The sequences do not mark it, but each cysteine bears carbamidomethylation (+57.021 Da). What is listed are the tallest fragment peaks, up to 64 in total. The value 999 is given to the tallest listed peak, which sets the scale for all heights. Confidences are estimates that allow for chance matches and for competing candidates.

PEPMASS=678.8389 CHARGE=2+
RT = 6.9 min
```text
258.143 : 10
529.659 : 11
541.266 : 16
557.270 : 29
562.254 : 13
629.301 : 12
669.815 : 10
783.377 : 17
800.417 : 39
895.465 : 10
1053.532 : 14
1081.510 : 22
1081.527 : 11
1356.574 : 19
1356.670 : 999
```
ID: VEGRDPQIGEEK
ID confidence: 90%
Other possibilities: none in contention
Molecular formula: C56H93N17O22
Taxon: Caulobacter vibrioides
Stretches of unproven order: E2-D5, P6-I8, G9-E10, E11-K12
Annotation: precursor at 1356.67, y7 at 800.42, b5 at 557.27, b10^2 at 541.27, y9-H2O at 1053.53, y11^2 at 629.30, b10 at 1081.53, b8 at 895.47, a3 at 258.14

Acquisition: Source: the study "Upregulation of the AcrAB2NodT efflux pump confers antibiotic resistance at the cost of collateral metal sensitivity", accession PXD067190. organism=Caulobacter vibrioides. The study asks what physiological cost comes from constitutive upregulation of the AcrAB2NodT efflux pump in a Caulobacter vibrioides tipR deletion mutant, which is sensitive to copper and other transition metals. Whole-cell proteomes of exponential-phase cultures, treated with copper for one hour, were analysed by LC-MS/MS. Sample details: material: whole cells (total protein fraction). The proteins were cleaved with trypsin. Run on timsTOF Pro.